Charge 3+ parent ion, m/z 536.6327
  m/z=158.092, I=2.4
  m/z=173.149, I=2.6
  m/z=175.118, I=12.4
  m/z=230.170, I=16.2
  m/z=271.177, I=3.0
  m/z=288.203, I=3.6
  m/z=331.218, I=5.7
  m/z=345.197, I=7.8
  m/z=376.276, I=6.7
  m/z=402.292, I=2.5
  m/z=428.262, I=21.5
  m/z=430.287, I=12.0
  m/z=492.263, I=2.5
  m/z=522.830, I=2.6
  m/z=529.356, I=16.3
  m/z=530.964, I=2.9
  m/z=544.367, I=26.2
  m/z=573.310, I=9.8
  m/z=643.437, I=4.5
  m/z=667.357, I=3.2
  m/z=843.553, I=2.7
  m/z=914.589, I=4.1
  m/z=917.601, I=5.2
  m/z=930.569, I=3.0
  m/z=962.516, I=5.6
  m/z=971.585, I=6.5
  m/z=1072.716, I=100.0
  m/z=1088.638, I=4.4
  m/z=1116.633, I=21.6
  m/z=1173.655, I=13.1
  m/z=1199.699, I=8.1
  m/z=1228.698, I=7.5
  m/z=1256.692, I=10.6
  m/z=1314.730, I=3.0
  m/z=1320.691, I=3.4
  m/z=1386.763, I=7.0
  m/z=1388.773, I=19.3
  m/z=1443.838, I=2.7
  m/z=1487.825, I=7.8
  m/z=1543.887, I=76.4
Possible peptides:
#1 (+229.16)-DLDK(+229.16)ADGM(+15.99)IR: 99%
Bonds covered: 7 of 9
Source protein: Plectin (PLEC, A0A8I3N0L9)
Position in protein: 523-532
Species: Canis lupus
Ion assignments: 175.118 -> y1 +R | 288.203 -> y2 +I | 492.263 -> y4 +GM(+15.99) | 345.197 -> b1 +(+229.16)-D | 573.310 -> b3 +LD | 930.569 -> b4 +K(+229.16) | 1116.633 -> b6 +AD | 1173.655 -> b7 +G | 1320.691 -> b8 +M(+15.99) | 158.092 -> y1-NH3 | 271.177 -> y2-NH3 | 428.262 -> y4-CH4SO | 971.585 -> y7-CH4SO | 1199.699 -> y9-CH4SO | 1256.692 -> b8-CH4SO | 430.287 -> a2 | 1088.638 -> a6 | 530.964 -> p-NH3(3+) | 230.170 -> whole tag

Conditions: This one is from Canis lupus familiaris. Conditions of this sample: strain: MDCK-II. The proteins had been digested by trypsin. Mass spectrometer used: Orbitrap Fusion Lumos.